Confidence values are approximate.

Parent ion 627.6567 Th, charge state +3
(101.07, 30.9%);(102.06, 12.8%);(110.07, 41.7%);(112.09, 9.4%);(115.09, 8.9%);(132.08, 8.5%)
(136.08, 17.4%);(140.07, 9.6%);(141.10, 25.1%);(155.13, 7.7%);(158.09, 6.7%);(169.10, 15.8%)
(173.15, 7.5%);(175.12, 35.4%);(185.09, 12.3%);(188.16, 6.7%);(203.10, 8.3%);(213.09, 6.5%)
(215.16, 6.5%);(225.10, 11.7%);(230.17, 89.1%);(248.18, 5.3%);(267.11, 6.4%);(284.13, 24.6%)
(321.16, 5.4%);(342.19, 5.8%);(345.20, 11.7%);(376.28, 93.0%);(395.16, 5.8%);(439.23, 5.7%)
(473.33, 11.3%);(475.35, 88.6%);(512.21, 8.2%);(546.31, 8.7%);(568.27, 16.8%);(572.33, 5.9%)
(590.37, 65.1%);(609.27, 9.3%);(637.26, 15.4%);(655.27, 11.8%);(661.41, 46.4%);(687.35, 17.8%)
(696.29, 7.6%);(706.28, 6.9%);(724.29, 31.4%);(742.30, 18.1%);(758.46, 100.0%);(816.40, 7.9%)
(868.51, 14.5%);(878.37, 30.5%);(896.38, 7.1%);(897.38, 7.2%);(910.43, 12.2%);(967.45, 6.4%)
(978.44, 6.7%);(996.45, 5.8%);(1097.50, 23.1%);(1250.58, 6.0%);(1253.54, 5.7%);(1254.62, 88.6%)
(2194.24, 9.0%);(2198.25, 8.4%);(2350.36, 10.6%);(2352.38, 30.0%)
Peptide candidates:
1. ETGTEHSPGVQPADVK[TMT6plex] [very strong, 99%]
Mods: a TMT 6/10/11-plex tag on K16; Chemical formula: C77[13C]4H130N21[15N]O29; Precursor mass error: +0.2 ppm; Matched intensity: 63%; Backbone bonds with an ion: 8 of 15; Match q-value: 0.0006; Protein match: Mth938 domain-containing protein (AAMDC, Q9H7C9); Protein positions: 40-55; Measured neutral mass: 1879.948 Da; Order not shown by the fragments: E1-H6, P8-G9, V10-Q11
Fragment matches: 376.28: y1 | 475.35: y2 | 590.37: y3 | 661.41: y4 | 758.46: y5 | 655.27: b6 | 742.30: b7 | 896.38: b9 | 868.51: y6-H2O | 213.09: b2-H2O | 637.26: b6-H2O | 724.29: b7-H2O | 878.37: b9-H2O | 102.06: a1 | 203.10: a2 | 141.10: internal-PA-CO | 169.10: internal-PA | 185.09: internal-SP | 225.10: internal-HS | 267.11: internal-EH | 284.13: internal-PAD | 101.07: Imm-Q | 110.07: Imm-H | 230.17: tag ion | 897.38: b9 isotope

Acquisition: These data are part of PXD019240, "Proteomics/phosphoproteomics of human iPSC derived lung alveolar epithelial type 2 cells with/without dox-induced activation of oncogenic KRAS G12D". Material from Homo sapiens was analysed. Recorded for this sample: strain: iPSC line with NKX2-1 GFP and SFTPC tdTomato reporters; material: iPSC-derived alveolar epithelial type 2 cells; genotype: doxycycline-inducible KRAS G12D in AAVS1; extract: whole proteome; tmt mix: doxycycline vs vehicle. Digestion protease: trypsin. The data come from Q Exactive HF-X. These are deconvoluted peaks, so an ion of higher charge, the precursor included, can appear at its 1+ m/z.